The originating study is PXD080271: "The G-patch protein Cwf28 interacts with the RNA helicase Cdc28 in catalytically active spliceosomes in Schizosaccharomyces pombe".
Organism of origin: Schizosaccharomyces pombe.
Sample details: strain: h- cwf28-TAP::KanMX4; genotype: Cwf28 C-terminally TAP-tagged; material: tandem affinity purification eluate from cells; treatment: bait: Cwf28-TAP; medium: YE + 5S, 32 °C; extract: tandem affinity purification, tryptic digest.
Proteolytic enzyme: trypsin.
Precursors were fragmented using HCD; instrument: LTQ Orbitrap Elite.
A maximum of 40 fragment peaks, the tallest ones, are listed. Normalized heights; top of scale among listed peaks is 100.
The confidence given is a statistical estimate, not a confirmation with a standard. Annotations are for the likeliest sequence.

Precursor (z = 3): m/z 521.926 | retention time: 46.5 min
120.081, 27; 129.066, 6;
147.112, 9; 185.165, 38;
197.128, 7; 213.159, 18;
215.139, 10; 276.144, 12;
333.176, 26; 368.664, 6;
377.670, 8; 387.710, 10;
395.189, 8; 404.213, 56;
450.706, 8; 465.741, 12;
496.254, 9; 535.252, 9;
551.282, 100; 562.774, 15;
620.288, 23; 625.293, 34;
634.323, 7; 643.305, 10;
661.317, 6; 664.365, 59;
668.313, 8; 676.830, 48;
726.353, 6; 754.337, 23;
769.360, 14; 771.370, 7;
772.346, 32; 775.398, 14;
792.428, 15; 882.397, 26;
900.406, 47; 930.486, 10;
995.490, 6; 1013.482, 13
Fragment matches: 551.282 y5; 664.365 y6; 404.213 y4; 900.406 b7; 625.293 b5-H2O; 772.346 b6; 120.081 imm(F); 333.176 y3; 882.397 b7-H2O; 754.337 b6-H2O; 792.428 y7; 775.398 y7-NH3; 1013.482 b8; 276.144 y5^2+; 387.710 y7-H2O^2+; 643.305 b5; 215.139 a2; 496.254 b4-H2O; 147.112 y1; 450.706 b7^2+; 377.670 b6-H2O^2+; 129.066 AG internal; 661.317 y11^2+
Interpretation: EIRDEEQLFAGEK (prob. 99%)
Cleavages seen: 8 of 12
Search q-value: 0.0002
From protein: Pre-mRNA-splicing factor ATP-dependent RNA helicase-like protein cdc28 (cdc28, Q10752)
Position in protein: 258-270
Protein's organism: Schizosaccharomyces pombe
Stretches of unproven order: E1-I2, R3-E5, G11-E12